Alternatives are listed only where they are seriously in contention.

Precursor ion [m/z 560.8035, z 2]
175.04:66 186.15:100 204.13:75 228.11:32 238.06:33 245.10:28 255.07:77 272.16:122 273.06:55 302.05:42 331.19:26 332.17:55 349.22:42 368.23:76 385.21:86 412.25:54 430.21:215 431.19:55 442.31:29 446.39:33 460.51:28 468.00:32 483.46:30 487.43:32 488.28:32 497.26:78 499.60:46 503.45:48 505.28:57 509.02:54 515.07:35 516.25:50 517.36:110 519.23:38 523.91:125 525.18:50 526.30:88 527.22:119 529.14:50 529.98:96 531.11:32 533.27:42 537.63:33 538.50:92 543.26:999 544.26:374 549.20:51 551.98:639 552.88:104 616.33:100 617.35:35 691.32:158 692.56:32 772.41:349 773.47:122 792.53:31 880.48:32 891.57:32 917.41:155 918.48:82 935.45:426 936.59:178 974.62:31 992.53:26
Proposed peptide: [Carbamidomethyl]-KYGVSVPEGK
Assignment confidence: 0.80
Not ruled out: K[Carbamidomethyl]YGVSVPEGK [0.10]
Positional isomers that this scan does not fully resolve.
Protein match: Succinate--CoA ligase [ADP-forming] subunit beta (sucC, P80886); Position in protein: 14-23
Peak identities for the first candidate:
175.04 66 ?
186.15 100 b1
204.13 75 y2
228.11 32 ?
238.06 33 ?
245.10 28 ?
255.07 77 ?
272.16 122 ?
273.06 55 ?
302.05 42 ?
331.19 26 b2-H2O
332.17 55 b2-NH3
349.22 42 b2
368.23 76 ?
385.21 86 ?
412.25 54 y4-H2O
430.21 215 y4
431.19 55 y4 13C
442.31 29 ?
446.39 33 ?
460.51 28 ?
468.00 32 ?
483.46 30 ?
487.43 32 ?
488.28 32 ?
497.26 78 ?
499.60 46 ?
503.45 48 ?
505.28 57 b4
509.02 54 ?
515.07 35 ?
516.25 50 ?
517.36 110 ?
519.23 38 ?
523.91 125 ?
525.18 50 ?
526.30 88 ?
527.22 119 ?
529.14 50 ?
529.98 96 ?
531.11 32 ?
533.27 42 ?
537.63 33 ?
538.50 92 ?
543.26 999 ?
544.26 374 ?
549.20 51 ?
551.98 639 prec-H2O²⁺
552.88 104 ?
616.33 100 y6
617.35 35 y6 13C
691.32 158 b6
692.56 32 ?
772.41 349 y8
773.47 122 y8 13C
792.53 31 ?
880.48 32 ?
891.57 32 ?
917.41 155 b8
918.48 82 ?
935.45 426 y9
936.59 178 y9 13C
974.62 31 b9
992.53 26 ?

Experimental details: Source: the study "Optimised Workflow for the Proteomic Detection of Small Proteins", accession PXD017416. The material is from Bacillus subtilis subsp. subtilis str. 168. Sample conditions: strain: 168 trp+; material: cells; extract: trypsin digest; method: LTQ Orbitrap Elite, CID. enzyme=trypsin. Tandem mass spectra were obtained by CID. Expect fragment mass errors of up to 0.5 m/z.